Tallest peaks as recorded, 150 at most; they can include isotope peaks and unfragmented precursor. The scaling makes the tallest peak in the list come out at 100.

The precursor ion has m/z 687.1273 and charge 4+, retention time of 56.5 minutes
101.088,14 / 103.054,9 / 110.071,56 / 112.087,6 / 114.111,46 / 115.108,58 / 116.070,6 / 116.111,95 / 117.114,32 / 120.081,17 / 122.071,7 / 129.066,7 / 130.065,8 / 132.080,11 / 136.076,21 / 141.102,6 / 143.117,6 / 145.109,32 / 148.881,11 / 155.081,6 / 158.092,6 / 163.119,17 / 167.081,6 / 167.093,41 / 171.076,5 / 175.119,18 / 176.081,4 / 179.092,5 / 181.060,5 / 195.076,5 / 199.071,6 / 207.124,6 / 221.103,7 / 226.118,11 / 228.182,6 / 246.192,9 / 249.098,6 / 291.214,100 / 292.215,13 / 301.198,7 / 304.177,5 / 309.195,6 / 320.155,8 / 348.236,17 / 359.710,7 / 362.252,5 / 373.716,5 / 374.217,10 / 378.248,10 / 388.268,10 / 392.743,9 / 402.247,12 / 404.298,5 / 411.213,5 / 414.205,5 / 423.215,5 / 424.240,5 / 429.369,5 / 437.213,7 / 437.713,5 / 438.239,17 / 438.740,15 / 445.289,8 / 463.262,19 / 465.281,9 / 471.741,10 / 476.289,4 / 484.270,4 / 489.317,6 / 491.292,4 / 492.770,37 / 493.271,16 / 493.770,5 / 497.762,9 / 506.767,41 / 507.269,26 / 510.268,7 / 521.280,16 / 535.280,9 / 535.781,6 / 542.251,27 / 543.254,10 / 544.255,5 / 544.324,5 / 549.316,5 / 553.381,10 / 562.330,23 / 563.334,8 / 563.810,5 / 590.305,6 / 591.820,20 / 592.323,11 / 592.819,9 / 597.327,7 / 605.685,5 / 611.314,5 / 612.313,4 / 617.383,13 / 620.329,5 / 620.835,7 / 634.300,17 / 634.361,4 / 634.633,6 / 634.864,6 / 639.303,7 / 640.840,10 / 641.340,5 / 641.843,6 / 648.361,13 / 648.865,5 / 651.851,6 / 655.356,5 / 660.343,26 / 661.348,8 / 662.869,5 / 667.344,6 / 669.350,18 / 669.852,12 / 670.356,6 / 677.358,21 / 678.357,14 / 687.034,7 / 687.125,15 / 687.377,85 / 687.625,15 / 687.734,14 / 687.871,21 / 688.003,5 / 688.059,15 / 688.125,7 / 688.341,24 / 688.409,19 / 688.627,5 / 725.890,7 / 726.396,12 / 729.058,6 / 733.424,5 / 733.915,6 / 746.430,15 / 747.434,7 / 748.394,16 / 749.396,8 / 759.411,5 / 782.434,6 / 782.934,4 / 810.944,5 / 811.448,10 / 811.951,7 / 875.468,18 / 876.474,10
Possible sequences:
#1 (+144.10)-K(+144.10)AEEEHLGILGPQLH(+57.02)ADVGDK(+144.10) (75%)
#2 none of these (25%)
Measured neutral mass: 2744.480 Da
Peaks accounted for: H immonium = 110.071 | tag reporter = 114.111 | tag reporter = 115.108 | tag reporter = 116.111 | tag reporter = 117.114 | whole tag = 145.109 | internal GP = 155.081 | internal PQ = 226.118 | y1 = 291.214 | y1 isotope = 292.215 | b3²⁺ = 309.195 | b4²⁺ = 373.716 | internal EHLG = 437.213 | b5²⁺ = 438.239 | b5²⁺ isotope = 438.740 | y3 = 463.262 | y7²⁺ = 471.741 | b6-H2O²⁺ = 497.762 | b6²⁺ = 506.767 | internal QLH(+57.02)A = 507.269 | y4-H2O = 544.324 | y4 = 562.330 | y4 isotope = 563.334 | b8²⁺ = 591.820 | b8²⁺ isotope = 592.323 | b8²⁺ 2nd isotope = 592.819 | b3 = 617.383 | y10²⁺ = 640.840 | y10²⁺ isotope = 641.340 | y10²⁺ 2nd isotope = 641.843 | b9²⁺ = 648.361 | b9²⁺ isotope = 648.865 | y11²⁺ = 669.350 | y11²⁺ isotope = 669.852 | y11²⁺ 2nd isotope = 670.356 | y5 = 677.358 | y5 isotope = 678.357 | parent⁴⁺ = 687.125 | y12²⁺ = 725.890 | b4 = 746.430 | b4 isotope = 747.434 | y6 = 748.394 | y6 isotope = 749.396 | y13²⁺ = 782.434 | y13²⁺ isotope = 782.934 | y14²⁺ = 810.944 | y14²⁺ isotope = 811.448 | y14²⁺ 2nd isotope = 811.951 | b5 = 875.468 | b5 isotope = 876.474

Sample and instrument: This one is from Homo sapiens. Recorded for this sample: material: brain vessel tissue; groups in itraq mix: control and three intracranial aneurysm subgroups (pooled). Protease for the digest: trypsin. Instrument = LTQ Orbitrap; fragmentation = HCD.